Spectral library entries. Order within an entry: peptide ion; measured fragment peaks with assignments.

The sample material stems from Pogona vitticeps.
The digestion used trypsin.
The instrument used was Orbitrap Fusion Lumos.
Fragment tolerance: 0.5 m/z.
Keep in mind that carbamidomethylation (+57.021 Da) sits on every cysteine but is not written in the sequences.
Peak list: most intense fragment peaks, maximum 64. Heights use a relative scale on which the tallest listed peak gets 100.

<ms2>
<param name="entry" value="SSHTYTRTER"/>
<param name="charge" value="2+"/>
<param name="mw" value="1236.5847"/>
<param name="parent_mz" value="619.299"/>
<mass_to_charge>175.1 312.2 413.3 428.1 464.1 468.8 482.7 485.7 487.0 493.3 497.2 499.2 502.4 505.2 507.1 508.1 510.2 511.3 513.8 514.8 523.8 529.3 532.6 540.4 543.8 545.0 550.0 552.1 556.0 558.1 561.5 562.7 564.9 568.7 571.1 575.8 576.5 579.3 580.3 583.9 587.1 588.3 589.3 592.9 597.5 601.5 602.3 604.4 610.6 614.2 636.7 645.3 808.5 825.5 833.5 866.5 909.5 926.5 1019.6 1035.5 1045.5 1063.5 1080.6 1081.5</mass_to_charge>
<relInt>12.5 5.1 5.9 3.3 5.3 3.0 3.8 3.0 5.8 5.2 4.2 3.2 6.1 4.5 4.0 3.2 4.2 3.9 3.0 11.9 18.9 3.9 14.2 3.5 4.7 4.9 3.4 3.7 3.0 5.1 6.0 4.3 4.5 3.1 4.3 4.1 5.9 3.6 6.1 6.2 4.8 10.3 7.0 4.5 25.4 21.2 11.0 9.4 100.0 5.5 3.2 3.5 9.2 4.1 3.7 4.4 17.6 6.4 3.1 10.2 3.2 32.1 3.5 10.1</relInt>
<ion>"y1 or b2" "b3" "" "" "" "" "" "" "" "" "" "" "" "" "" "" "" "" "" "" "" "" "y8^2+ or b9^2+" "" "" "" "" "" "" "" "y4" "" "" "" "" "" "" "" "" "" "" "" "" "" "" "" "" "" "parent-H2O^2+" "" "" "y5-NH3" "y6-NH3" "y6" "b7" "" "y7-NH3" "y7" "" "a9" "" "y8 or b9" "" ""</ion>
</ms2>
Probability correct: 99%

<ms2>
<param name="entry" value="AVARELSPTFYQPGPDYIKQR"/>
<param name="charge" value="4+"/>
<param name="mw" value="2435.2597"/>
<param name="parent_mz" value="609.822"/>
<mass_to_charge>181.2 292.2 355.0 358.6 453.3 454.1 460.4 475.0 489.0 492.3 508.5 513.8 522.2 527.7 528.4 537.5 539.8 544.4 552.1 552.8 553.9 557.1 560.9 561.8 564.6 570.8 573.6 592.1 593.0 600.6 601.4 603.6 605.4 621.5 630.8 640.4 656.3 665.5 670.6 681.0 682.7 683.5 707.4 709.4 712.5 727.4 748.1 756.6 799.4 806.7 807.5 812.1 822.6 829.6 855.7 872.6 881.4 907.5 919.5 925.5 976.6 1072.6 1073.6 1235.7</mass_to_charge>
<relInt>5.2 6.0 5.4 7.5 5.4 6.1 17.1 6.0 18.2 5.1 6.6 10.7 8.0 8.4 9.2 100.0 15.8 6.4 6.5 8.1 5.8 6.2 12.9 7.1 6.4 13.0 5.6 11.1 33.3 6.1 10.9 7.7 11.5 5.8 12.3 10.9 5.9 10.1 11.0 5.7 5.6 6.9 10.3 13.0 13.7 35.7 14.3 17.7 10.1 15.7 6.5 5.4 6.6 19.4 6.4 7.3 7.5 15.4 9.9 19.3 11.9 14.1 52.9 7.3</relInt>
<ion>"" "" "" "" "" "" "y7^2+" "" "y8^2+" "" "" "" "" "" "" "" "" "y4" "" "" "" "" "" "" "" "y14^3+" "" "" "" "" "y10^2+" "" "parent-H2O^4+" "" "" "b6" "" "" "" "" "" "" "y5" "b7-H2O" "" "b7" "" "y12^2+" "b15-NH3^2+ or b15-H2O^2+" "" "" "" "y6" "" "y14^2+" "" "" "b9-H2O" "y7" "b9" "y8" "b10" "y9" "b11"</ion>
</ms2>
Probability correct: 99%

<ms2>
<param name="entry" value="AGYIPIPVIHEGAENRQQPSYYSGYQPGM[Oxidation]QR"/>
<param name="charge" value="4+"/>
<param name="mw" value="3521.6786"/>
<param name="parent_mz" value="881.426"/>
<mass_to_charge>292.1 377.3 604.4 715.1 732.4 775.7 785.5 789.2 794.3 797.7 799.9 803.4 805.5 817.4 828.1 834.5 840.2 845.3 849.6 856.7 859.4 866.8 872.2 875.5 891.1 904.9 936.0 943.4 949.0 964.3 970.0 975.5 986.7 990.6 997.2 1007.8 1018.9 1029.9 1034.6 1040.5 1051.5 1056.8 1067.6 1070.6 1078.2 1083.7 1089.3 1095.7 1103.4 1113.3 1135.3 1141.7 1152.8 1160.6 1167.2 1202.4 1231.8 1258.3 1268.3 1300.2 1314.9 1356.8 1423.0 1454.9</mass_to_charge>
<relInt>24.6 10.1 17.4 5.9 5.9 6.1 11.1 6.5 5.8 6.4 5.8 7.7 6.5 7.0 6.4 6.5 6.3 10.3 7.5 6.0 6.5 14.7 11.5 7.9 6.0 10.3 6.3 8.3 29.3 11.5 100.0 6.4 6.0 6.7 9.0 12.3 13.4 6.7 10.8 71.0 10.2 6.4 6.2 6.4 12.0 7.4 6.0 6.4 10.1 6.8 10.9 5.9 10.5 5.8 17.2 8.2 19.4 11.9 13.8 34.2 6.1 13.8 15.1 37.4</relInt>
<ion>"b3" "a4" "y5" "" "y6" "" "" "" "" "" "" "" "" "" "" "" "" "" "" "" "b16^2+" "" "" "" "" "y23^3+" "" "" "" "" "y25^3+" "" "" "" "" "" "" "" "" "y27^3+" "" "" "" "b20-H2O^2+" "y28^3+" "" "" "" "y18^2+" "" "" "" "" "" "y20^2+" "y10" "y21^2+" "" "" "y22^2+" "b24^2+" "y23^2+" "" "y25^2+"</ion>
</ms2>
Probability correct: 98%

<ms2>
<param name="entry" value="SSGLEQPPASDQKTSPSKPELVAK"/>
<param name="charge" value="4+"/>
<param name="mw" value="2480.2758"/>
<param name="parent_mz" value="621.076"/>
<mass_to_charge>171.2 175.2 214.2 232.2 240.2 258.2 300.3 317.3 345.3 428.4 456.4 468.5 470.9 474.4 485.2 529.5 530.9 539.4 548.1 549.4 554.2 578.8 584.4 586.4 588.8 595.4 602.4 605.3 610.3 612.3 614.4 616.9 617.7 627.8 656.5 658.6 664.4 701.6 702.5 707.2 707.9 713.3 737.7 745.2 758.2 759.1 766.5 769.8 793.7 802.6 808.2 822.6 830.6 843.7 866.6 867.7 883.2 892.3 931.7 940.8 968.6 995.6 1055.7 1156.7</mass_to_charge>
<relInt>1.6 2.3 3.4 3.8 3.0 3.2 1.8 5.4 2.6 1.7 2.3 2.7 1.9 2.6 3.0 2.0 1.5 1.6 3.4 3.8 14.4 2.0 1.9 1.6 1.7 12.6 3.3 1.8 1.9 3.0 5.5 6.8 4.0 100.0 8.1 1.6 27.9 3.5 7.4 7.8 3.4 2.0 3.9 1.7 1.8 4.5 16.0 2.0 2.2 2.3 4.5 1.7 8.2 4.1 2.2 4.2 1.6 21.5 2.3 44.7 3.4 2.7 2.0 1.7</relInt>
<ion>"" "b2" "b3-H2O" "b3" "" "" "" "y3" "b4" "" "b5-H2O" "" "" "b5" "" "" "" "" "" "" "" "" "" "" "" "y17^3+" "b6" "" "" "" "" "parent-H2O^4+" "" "y18^3+" "y6" "" "" "" "" "" "" "" "" "" "" "" "y7-H2O" "" "" "" "y15^2+" "" "" "y16^2+" "" "b9" "" "y17^2+" "" "y18^2+" "y9" "" "" ""</ion>
</ms2>
Probability correct: 99%